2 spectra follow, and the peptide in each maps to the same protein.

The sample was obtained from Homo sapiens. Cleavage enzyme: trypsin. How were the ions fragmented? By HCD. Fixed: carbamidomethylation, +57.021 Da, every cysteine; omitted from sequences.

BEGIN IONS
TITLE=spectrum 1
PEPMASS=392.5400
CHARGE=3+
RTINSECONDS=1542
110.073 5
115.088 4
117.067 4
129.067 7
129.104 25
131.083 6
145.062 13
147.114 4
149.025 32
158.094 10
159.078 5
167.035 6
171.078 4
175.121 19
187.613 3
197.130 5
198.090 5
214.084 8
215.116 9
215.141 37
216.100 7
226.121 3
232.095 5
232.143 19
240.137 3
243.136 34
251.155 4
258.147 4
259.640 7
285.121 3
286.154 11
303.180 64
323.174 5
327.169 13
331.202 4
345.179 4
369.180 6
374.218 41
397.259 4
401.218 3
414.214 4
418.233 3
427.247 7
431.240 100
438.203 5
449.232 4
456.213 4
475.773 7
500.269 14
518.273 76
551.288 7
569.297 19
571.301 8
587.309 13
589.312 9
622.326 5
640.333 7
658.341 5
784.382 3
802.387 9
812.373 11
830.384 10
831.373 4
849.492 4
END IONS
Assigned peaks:
  175.121 y1
  232.143 y2
  303.180 y3
  374.218 y4
  187.613 y4^2
  431.240 y5
  518.273 y6
  259.640 y6^2
  589.312 y7
  243.136 b2
  587.309 b6
  658.341 b7
  158.094 y1-NH3
  215.116 y2-NH3
  286.154 y3-NH3
  414.214 y5-NH3
  571.301 y7-H2O
  569.297 b6-H2O
  640.333 b7-H2O
  215.141 a2
  117.067 internal-SG-CO
  129.067 internal-GA
  131.083 internal-SA-CO
  145.062 internal-SG
  159.078 internal-SA
  198.090 internal-GSA-H2O
  214.084 internal-SGS-H2O
  216.100 internal-GSA
  232.095 internal-SGS
  240.137 internal-LSG-H2O
  258.147 internal-LSG
  345.179 internal-LSGS
Best match: LELSGSASGAAGR (secure)

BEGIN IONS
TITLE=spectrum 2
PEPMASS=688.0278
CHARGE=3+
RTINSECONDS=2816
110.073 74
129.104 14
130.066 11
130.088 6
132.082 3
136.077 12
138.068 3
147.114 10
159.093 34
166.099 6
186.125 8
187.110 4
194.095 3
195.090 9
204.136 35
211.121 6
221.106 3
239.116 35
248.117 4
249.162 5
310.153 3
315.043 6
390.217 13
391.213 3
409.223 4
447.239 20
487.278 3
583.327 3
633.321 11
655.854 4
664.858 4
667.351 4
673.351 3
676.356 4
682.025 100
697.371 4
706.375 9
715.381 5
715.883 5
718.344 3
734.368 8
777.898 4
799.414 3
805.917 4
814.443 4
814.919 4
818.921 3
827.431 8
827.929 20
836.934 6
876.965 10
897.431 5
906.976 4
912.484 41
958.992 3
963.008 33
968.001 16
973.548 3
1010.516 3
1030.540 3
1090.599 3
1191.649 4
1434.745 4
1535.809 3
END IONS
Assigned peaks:
  147.114 y1
  204.136 y2
  390.217 y3
  447.239 y4
  633.321 y5
  734.368 y6
  897.431 y7
  1010.516 y8
  777.898 y13^2
  827.431 y14^2
  876.965 y15^2
  912.484 y16^2
  963.008 y17^2
  239.116 b2
  310.153 b3
  409.223 b4
  583.327 b11^2
  664.858 b12^2
  715.381 b13^2
  836.934 b15^2
  129.104 y1-H2O
  130.088 y1-NH3
  186.125 y2-H2O
  187.110 y2-NH3
  818.921 y14-NH3^2
  221.106 b2-H2O
  391.213 b4-H2O
  655.854 b12-H2O^2
  706.375 b13-H2O^2
  799.414 b14-H2O^2
  827.929 b15-H2O^2
  211.121 a2
  682.025 p-H2O^3
  110.073 immonium H
  136.077 immonium Y
  159.093 immonium W
  715.883 b13^2+i
Best match: HTAVVTRTGELYTWGWGK (secure)

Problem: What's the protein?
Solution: RCC1 domain-containing protein 1 (RCCD1, A6NED2).

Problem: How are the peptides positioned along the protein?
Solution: LELSGSASGAAGR (60-72), HTAVVTRTGELYTWGWGK (311-328).

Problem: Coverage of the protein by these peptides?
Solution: The protein has 376 residues and they cover 31 of them (8%).